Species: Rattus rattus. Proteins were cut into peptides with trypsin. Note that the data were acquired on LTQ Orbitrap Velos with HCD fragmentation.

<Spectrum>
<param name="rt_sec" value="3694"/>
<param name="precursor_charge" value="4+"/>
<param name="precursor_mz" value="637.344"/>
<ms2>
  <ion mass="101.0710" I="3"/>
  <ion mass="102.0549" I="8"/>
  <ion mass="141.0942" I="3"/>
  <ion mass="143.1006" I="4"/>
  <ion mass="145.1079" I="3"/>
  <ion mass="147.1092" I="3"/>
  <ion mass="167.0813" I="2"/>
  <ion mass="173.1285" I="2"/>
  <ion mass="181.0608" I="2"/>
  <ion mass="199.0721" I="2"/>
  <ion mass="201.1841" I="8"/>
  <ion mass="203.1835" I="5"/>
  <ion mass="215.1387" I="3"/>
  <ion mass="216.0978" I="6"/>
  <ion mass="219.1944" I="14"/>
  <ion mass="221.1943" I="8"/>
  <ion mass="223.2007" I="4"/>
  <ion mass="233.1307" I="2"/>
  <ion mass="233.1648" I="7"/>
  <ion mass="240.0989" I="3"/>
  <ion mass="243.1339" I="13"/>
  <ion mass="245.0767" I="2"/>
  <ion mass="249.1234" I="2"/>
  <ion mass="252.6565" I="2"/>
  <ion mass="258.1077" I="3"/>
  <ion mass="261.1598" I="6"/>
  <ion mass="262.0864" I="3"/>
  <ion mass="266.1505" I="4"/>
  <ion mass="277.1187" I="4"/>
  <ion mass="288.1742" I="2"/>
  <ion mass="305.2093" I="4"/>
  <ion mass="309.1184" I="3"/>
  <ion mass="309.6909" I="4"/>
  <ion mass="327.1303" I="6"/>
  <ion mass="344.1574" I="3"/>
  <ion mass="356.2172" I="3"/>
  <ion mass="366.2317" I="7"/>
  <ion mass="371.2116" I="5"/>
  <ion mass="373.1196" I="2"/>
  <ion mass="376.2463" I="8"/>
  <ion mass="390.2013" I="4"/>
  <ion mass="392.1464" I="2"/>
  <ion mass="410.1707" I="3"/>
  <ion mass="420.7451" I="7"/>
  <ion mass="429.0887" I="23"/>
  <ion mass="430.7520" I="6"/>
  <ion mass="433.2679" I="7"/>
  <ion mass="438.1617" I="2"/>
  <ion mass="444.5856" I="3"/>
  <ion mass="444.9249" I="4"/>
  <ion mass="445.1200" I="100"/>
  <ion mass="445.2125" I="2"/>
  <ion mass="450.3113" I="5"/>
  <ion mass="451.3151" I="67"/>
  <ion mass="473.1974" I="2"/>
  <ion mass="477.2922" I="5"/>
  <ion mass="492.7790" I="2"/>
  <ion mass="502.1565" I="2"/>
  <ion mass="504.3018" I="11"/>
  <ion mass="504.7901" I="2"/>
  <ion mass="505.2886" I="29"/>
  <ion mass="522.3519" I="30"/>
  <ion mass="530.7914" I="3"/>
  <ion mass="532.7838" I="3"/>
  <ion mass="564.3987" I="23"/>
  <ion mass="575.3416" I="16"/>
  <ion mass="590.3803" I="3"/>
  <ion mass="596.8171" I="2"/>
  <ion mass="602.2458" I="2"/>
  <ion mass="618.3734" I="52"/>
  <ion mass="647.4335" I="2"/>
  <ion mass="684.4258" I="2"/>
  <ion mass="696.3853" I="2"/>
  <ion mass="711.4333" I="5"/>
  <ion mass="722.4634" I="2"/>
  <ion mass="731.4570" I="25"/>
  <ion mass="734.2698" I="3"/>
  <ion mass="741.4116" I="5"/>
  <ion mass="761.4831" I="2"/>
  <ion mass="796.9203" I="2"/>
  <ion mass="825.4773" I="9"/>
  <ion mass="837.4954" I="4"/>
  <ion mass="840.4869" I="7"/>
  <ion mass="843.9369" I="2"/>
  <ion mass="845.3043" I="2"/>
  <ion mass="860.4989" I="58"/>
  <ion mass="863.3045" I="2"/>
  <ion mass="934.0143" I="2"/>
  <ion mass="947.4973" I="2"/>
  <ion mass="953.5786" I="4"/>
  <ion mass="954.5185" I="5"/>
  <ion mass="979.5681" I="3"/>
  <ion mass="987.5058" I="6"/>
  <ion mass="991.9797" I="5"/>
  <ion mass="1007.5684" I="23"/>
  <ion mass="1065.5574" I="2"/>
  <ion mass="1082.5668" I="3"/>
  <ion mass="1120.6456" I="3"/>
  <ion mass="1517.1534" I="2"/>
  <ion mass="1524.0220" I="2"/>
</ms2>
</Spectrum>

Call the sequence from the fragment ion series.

For the precursor at m/z 637.344 in charge state 4+, the neutral mass is 2545.347 Da.

y series (read from the C-terminus; start 19.018, water plus a proton):
y1 451.3151: +432.2973 = K(+304.21)
y2 564.3987: +113.0836 = L/I
y3 711.4333: +147.0346 = M(+15.99)
y4 825.4773: +114.0440 = N
y5 954.5185: +129.0412 = E
y6 1082.5668: +128.0483 = Q
Going from the last y ion to the whole peptide (MH+): 1463.79 = an unresolved gap

b ladder (N-terminus first), start = proton (1.007):
b1 376.2463: +375.2390 = A with the terminal +304.21
b2 505.2886: +129.0423 = E
b3 618.3734: +113.0848 = L/I
b4 731.4570: +113.0836 = L/I
b5 860.4989: +129.0419 = E
b6 1007.5684: +147.0695 = F
b7 1120.6456: +113.0772 = L/I

Between the cleavages of b 1120.6456 and y 1082.5668, by the precursor mass: 344.15 = an unresolved gap

Reading, N- to C-terminus: [iTRAQ8plex]-AELLEFL(344.15 Da)QENM[Oxidation]LK[iTRAQ8plex] (unresolved stretches are given as masses). L stands for leucine or isoleucine, which have the same mass.

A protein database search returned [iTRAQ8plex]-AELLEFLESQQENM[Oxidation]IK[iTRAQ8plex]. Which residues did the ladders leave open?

344.15: ESQ, 344.133 by calculation
The peptide's calculated mass is 2545.356 Da.

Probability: 0.99
Fragment ions: 101.0710 -> imm Q, 102.0549 -> imm E, 215.1387 -> int EL-CO, 216.0978 -> int SQ, 233.1648 -> int FL-CO, 240.0989 -> int QE-H2O, 243.1339 -> int EL, 249.1234 -> int EF-CO, 258.1077 -> int QE, 261.1598 -> int FL, 262.0864 -> int NM[Oxidation], 277.1187 -> int EF, 305.2093 -> whole tag, 344.1574 -> int SQQ, 356.2172 -> y3^2, 376.2463 -> b1, 390.2013 -> int LEF, 451.3151 -> y1, 473.1974 -> int ESQQ, 477.2922 -> a2, 505.2886 -> b2, 532.7838 -> y6-H2O^2, 564.3987 -> y2, 590.3803 -> a3, 596.8171 -> y7-H2O^2, 618.3734 -> b3, 647.4335 -> y3-CH4SO, 711.4333 -> y3, 731.4570 -> b4, 761.4831 -> y4-CH4SO, 825.4773 -> y4, 843.9369 -> y11^2, 860.4989 -> b5, 954.5185 -> y5, 979.5681 -> a6, 1007.5684 -> b6, 1065.5574 -> y6-NH3, 1082.5668 -> y6, 1120.6456 -> b7